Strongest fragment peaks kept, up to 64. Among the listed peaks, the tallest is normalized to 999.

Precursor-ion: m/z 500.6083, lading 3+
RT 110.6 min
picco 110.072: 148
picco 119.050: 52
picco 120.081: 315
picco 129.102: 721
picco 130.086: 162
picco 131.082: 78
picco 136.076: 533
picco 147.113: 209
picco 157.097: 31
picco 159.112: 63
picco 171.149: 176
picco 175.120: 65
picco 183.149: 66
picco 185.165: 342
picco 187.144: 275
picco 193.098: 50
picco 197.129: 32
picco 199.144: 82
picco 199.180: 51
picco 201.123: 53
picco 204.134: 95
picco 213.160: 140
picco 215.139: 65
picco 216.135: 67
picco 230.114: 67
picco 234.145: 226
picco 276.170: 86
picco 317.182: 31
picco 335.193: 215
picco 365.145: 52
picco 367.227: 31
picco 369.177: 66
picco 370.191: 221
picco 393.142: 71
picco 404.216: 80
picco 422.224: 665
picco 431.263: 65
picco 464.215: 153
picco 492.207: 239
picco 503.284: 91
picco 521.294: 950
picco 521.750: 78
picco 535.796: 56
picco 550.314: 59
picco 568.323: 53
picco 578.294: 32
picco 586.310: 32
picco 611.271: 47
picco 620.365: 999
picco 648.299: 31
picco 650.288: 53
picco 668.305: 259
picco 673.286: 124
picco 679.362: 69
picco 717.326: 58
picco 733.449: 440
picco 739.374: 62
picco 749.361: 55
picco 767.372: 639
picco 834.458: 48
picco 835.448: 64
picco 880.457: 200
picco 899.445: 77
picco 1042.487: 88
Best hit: FKN(deam)GYGVIVVSTSK (prob. 95%)
Elemental formula: C69H110N16O21
Theoretical neutral mass: 1498.8031 Da
Error: -0.0 ppm
Explained intensity: 75%
Backbone bonds with an ion: 9 of 13
From protein: Small ribosomal subunit protein uS8 (rpsH, P66621)
Residues: 96-109
Observed mass: 1498.803 Da
What each peak is:
picco 110.072: 148 = none
picco 119.050: 52 = none
picco 120.081: 315 = immonium F
picco 129.102: 721 = y1-H2O
picco 130.086: 162 = y1-NH3
picco 131.082: 78 = none
picco 136.076: 533 = immonium Y
picco 147.113: 209 = y1
picco 157.097: 31 = int GV
picco 159.112: 63 = none
picco 171.149: 176 = int VV-CO
picco 175.120: 65 = none
picco 183.149: 66 = none
picco 185.165: 342 = int VI-CO
picco 187.144: 275 = none
picco 193.098: 50 = none
picco 197.129: 32 = none
picco 199.144: 82 = int VV
picco 199.180: 51 = none
picco 201.123: 53 = none
picco 204.134: 95 = none
picco 213.160: 140 = int VI
picco 215.139: 65 = none
picco 216.135: 67 = y2-H2O
picco 230.114: 67 = none
picco 234.145: 226 = y2
picco 276.170: 86 = b2
picco 317.182: 31 = y3-H2O
picco 335.193: 215 = y3
picco 365.145: 52 = none
picco 367.227: 31 = y7^2+
picco 369.177: 66 = none
picco 370.191: 221 = none
picco 393.142: 71 = int N(deam)GYG
picco 404.216: 80 = y4-H2O
picco 422.224: 665 = y4
picco 431.263: 65 = none
picco 464.215: 153 = int KN(deam)GY
picco 492.207: 239 = none
picco 503.284: 91 = y5-H2O
picco 521.294: 950 = y5
picco 521.750: 78 = none
picco 535.796: 56 = none
picco 550.314: 59 = none
picco 568.323: 53 = none
picco 578.294: 32 = none
picco 586.310: 32 = none
picco 611.271: 47 = none
picco 620.365: 999 = y6
picco 648.299: 31 = none
picco 650.288: 53 = b6-H2O
picco 668.305: 259 = b6
picco 673.286: 124 = none
picco 679.362: 69 = none
picco 717.326: 58 = none
picco 733.449: 440 = y7
picco 739.374: 62 = a7
picco 749.361: 55 = b7-H2O
picco 767.372: 639 = b7
picco 834.458: 48 = none
picco 835.448: 64 = none
picco 880.457: 200 = b8
picco 899.445: 77 = none
picco 1042.487: 88 = none

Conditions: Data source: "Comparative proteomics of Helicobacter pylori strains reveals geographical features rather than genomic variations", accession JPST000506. Conditions of this sample: organism: Helicobacter pylori. Protein digestion was performed with trypsin.